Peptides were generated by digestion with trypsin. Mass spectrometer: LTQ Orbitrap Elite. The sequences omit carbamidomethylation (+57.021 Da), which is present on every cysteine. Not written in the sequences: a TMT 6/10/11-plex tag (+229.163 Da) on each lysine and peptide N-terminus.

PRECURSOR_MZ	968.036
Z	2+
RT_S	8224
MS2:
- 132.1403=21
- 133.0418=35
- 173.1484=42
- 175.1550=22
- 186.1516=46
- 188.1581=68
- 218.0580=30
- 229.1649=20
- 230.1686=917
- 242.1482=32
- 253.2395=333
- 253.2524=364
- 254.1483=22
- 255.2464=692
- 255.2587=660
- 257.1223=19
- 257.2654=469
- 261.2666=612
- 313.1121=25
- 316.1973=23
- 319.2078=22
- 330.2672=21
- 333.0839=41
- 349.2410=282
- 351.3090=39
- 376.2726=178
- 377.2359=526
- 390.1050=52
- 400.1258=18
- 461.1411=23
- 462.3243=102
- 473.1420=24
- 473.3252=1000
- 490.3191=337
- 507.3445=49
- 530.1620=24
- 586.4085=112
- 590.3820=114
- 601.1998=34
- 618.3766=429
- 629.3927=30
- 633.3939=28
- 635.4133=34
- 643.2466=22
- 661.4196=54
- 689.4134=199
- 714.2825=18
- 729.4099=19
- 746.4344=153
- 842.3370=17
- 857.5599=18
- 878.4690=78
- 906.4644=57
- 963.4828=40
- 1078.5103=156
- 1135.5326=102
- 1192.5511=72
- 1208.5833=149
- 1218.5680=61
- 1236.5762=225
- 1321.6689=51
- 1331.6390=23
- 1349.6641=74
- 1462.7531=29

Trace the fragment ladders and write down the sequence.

The 2+ precursor ion, m/z 968.036, has neutral mass 1934.057 Da.

Beginning at water plus a proton (19.018), read the y ions from the C-terminus:
y1 376.2726: +357.2548 = K(+229.16)
y2 473.3252: +97.0526 = P
y3 586.4085: +113.0833 = L/I
y? 857.5599: +271.1514 = a gap, not read here
Going from the last y ion to the whole peptide (MH+): 1077.50 = a gap, not read here

We read the b series from the N-terminus, starting from a proton (1.007):
b1 377.2359: +376.2286 = F with the terminal +229.16
b2 490.3191: +113.0832 = L/I
b3 618.3766: +128.0575 = Q
b4 689.4134: +71.0368 = A
b5 746.4344: +57.0210 = G
b6 906.4644: +160.0300 = C(+57.02)
b7 963.4828: +57.0184 = G
b8 1078.5103: +115.0275 = D
b9 1135.5326: +57.0223 = G
b10 1236.5762: +101.0436 = T
b11 1349.6641: +113.0879 = L/I
b12 1462.7531: +113.0890 = L/I
From the last b ion up to MH+ less water: 454.30 = a gap that may be K(+229.16) + P (this step gives no order)

Match: FLQAGCGDGTIIPK, calculated mass 1934.070 Da. The mass differences alone cannot distinguish L from I.

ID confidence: almost certain
Peak identities: immonium C(cam) = 133.04, int GC = 218.06, intact tag = 230.17, int LQ = 242.15, int QAG = 257.12, int CGD = 333.08, a1 = 349.24, y1 = 376.27, b1 = 377.24, int GCGD = 390.11, a2 = 462.32, y2 = 473.33, b2 = 490.32, y3 = 586.41, a3 = 590.38, b3 = 618.38, a4 = 661.42, b4 = 689.41, b5-NH3 = 729.41, b5 = 746.43, y6 = 857.56, a6 = 878.47, b6 = 906.46, b7 = 963.48, b8 = 1078.51, b9 = 1135.53, a10 = 1208.58, b10-H2O = 1218.57, b10 = 1236.58, a11 = 1321.67, b11 = 1349.66, b12 = 1462.75